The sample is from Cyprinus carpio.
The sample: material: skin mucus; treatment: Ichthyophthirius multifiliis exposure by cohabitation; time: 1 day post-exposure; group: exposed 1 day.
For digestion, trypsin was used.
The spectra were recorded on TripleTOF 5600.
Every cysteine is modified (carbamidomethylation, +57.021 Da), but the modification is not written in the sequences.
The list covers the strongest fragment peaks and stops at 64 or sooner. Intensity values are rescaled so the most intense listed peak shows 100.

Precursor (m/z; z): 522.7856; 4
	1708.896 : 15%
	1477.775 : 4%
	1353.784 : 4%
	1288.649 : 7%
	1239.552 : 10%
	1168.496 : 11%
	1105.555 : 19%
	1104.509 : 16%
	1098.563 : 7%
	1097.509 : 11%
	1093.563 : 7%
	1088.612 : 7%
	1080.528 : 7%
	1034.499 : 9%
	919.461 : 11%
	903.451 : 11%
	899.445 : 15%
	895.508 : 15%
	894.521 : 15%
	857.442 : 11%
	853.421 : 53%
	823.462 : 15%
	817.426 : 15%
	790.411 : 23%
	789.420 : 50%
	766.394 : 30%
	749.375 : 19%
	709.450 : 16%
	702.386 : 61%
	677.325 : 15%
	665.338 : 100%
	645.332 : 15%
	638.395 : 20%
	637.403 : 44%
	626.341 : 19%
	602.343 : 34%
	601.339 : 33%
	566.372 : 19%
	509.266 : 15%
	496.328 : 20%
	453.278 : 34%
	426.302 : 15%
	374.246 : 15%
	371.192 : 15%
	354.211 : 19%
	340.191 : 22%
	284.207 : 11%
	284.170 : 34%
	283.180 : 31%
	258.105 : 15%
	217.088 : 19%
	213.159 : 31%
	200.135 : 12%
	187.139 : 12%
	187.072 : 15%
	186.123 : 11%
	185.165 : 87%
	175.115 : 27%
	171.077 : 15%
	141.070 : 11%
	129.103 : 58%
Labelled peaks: 185.165 is a2 | 213.159 is b2 | 354.211 is internal-APGK | 371.192 is internal-LAAD | 374.246 is y3 | 496.328 is b11^2 | 566.372 is b6 | 601.339 is y6-CH4SO | 665.338 is y6 | 702.386 is y7-CH4SO | 749.375 is y7-NH3 | 766.394 is y7 | 789.420 is y8-CH4SO | 817.426 is y16-NH3^2 | 853.421 is y8 | 1097.509 is y10 | 1239.552 is y12 | 1288.649 is y13-CH4SO
Assignment: IVAPGKGILAADESTGSM[Oxidation]AKR
Estimated confidence: 0.90
Formula: C88H154N26O30S | Bonds covered: 8 of 20 | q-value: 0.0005